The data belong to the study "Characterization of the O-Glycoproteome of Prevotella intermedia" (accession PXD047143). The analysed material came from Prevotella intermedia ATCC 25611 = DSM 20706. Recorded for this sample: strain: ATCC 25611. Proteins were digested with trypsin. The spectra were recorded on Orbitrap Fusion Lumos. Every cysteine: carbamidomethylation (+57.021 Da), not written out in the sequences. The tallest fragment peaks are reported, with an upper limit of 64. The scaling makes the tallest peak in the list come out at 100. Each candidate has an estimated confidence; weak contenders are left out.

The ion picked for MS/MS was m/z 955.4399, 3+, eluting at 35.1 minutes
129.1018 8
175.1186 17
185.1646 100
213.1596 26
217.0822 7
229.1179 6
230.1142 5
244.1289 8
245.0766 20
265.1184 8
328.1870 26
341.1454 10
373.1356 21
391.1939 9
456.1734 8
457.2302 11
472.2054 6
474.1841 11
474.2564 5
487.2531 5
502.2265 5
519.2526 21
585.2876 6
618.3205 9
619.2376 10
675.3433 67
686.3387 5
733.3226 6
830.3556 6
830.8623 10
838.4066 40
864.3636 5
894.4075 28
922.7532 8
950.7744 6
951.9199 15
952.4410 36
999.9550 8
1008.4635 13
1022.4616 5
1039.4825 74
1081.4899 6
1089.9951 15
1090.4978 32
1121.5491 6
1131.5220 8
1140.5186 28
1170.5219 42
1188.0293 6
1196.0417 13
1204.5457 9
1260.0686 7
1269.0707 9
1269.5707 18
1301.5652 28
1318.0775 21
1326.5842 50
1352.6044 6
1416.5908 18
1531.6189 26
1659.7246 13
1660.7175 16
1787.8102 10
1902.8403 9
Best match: VIDEQTYIDKKDDMMSNYGVQSER (prob. 99%)
Modified residues: none
Chemical formula: C120H190N32O45S2
Calculated mass: 2863.3004 Da
Error: -0.9 ppm
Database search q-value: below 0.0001
Source protein: Protein translocase subunit SecA (secA, A0A0T7APW0)
Organism: Prevotella intermedia
Observed mass: 2863.298 Da
Residues whose order the peaks leave open: V1-I2, S22-E23
Fragment annotation:
175.1186: y1
391.1939: y3
519.2526: y4
618.3205: y5
675.3433: y6
838.4066: y7
952.4410: y8
1039.4825: y9
1170.5219: y10
1301.5652: y11
1416.5908: y12
1531.6189: y13
1659.7246: y14
830.3556: y14^2+
1787.8102: y15
894.4075: y15^2+
1902.8403: y16
951.9199: y16^2+
1008.4635: y17^2+
1089.9951: y18^2+
1140.5186: y19^2+
1204.5457: y20^2+
1269.0707: y21^2+
1326.5842: y22^2+
213.1596: b2
328.1870: b3
457.2302: b4
585.2876: b5
686.3387: b6
502.2265: y4-NH3
1022.4616: y9-NH3
999.9550: y17-NH3^2+
1081.4899: y18-NH3^2+
1131.5220: y19-H2O^2+
1196.0417: y20-NH3^2+
1260.0686: y21-H2O^2+
1318.0775: y22-NH3^2+
185.1646: a2
217.0822: internal-SE
229.1179: internal-ID
230.1142: internal-QT
244.1289: internal-DK
245.0766: internal-DE
265.1184: internal-TY
373.1356: internal-DEQ
474.1841: internal-DEQT
487.2531: internal-DKKD
830.8623: y14^2+ isotope
1090.4978: y18^2+ isotope
1269.5707: y21^2+ isotope
1660.7175: y14 isotope